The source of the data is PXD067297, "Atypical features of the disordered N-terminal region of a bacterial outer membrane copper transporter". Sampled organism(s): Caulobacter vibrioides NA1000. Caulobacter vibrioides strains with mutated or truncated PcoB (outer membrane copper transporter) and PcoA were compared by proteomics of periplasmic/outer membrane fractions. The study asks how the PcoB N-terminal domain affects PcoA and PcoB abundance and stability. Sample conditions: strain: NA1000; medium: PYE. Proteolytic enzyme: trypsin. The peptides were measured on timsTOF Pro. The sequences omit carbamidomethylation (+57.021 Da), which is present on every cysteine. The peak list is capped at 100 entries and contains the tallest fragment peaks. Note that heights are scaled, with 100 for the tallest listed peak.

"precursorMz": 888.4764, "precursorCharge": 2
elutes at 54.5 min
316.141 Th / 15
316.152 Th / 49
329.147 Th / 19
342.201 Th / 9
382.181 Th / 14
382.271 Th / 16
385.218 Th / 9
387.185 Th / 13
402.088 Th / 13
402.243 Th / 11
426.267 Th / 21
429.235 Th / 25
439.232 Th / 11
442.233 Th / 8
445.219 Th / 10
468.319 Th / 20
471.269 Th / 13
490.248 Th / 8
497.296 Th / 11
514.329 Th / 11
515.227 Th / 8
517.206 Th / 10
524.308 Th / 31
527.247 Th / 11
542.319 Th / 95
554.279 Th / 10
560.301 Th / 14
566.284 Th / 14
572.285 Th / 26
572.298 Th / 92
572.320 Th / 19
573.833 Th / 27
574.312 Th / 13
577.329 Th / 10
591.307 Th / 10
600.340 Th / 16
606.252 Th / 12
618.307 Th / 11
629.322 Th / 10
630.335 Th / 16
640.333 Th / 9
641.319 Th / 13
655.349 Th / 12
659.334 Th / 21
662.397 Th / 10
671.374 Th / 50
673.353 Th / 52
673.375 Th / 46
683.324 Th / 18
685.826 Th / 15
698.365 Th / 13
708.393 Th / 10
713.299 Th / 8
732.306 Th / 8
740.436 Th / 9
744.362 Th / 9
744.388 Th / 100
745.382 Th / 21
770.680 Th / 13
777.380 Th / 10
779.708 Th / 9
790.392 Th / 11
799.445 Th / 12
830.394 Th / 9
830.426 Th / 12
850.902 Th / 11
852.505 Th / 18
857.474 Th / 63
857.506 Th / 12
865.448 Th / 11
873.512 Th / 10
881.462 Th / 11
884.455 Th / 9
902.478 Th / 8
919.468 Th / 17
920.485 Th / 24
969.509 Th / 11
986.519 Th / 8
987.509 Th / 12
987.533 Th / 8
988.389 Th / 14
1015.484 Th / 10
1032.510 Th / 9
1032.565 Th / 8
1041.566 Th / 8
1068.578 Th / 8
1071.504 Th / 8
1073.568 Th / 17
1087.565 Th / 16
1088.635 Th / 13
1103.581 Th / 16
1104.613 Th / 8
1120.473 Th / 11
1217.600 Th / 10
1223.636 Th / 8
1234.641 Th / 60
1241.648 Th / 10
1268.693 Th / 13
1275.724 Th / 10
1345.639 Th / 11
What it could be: {"SLDLLFTEIATPDNVK": "99%"}
Modifications: none | Monoisotopic mass: 1774.9353 Da | Explained intensity: 41% | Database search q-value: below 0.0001 | From protein: Small-conductance mechanosensitive channel (mcsS, A0A0H3CDV2) | Observed mass: 1774.938 Da | Stretches of unproven order: S1-D3, P12-K16
Assigned peaks: 316.152 = b3; 329.147 = DNV internal; 342.201 = LDL internal; 429.235 = b4; 524.308 = b5-H2O; 542.319 = b5; 572.298 = y5; 655.349 = y6-H2O; 671.374 = b6-H2O; 673.353 = y6; 744.388 = y7; 857.474 = y8; 919.468 = b8; 986.519 = y9; 1032.565 = b9; 1087.565 = y10; 1217.600 = y11-NH3; 1234.641 = y11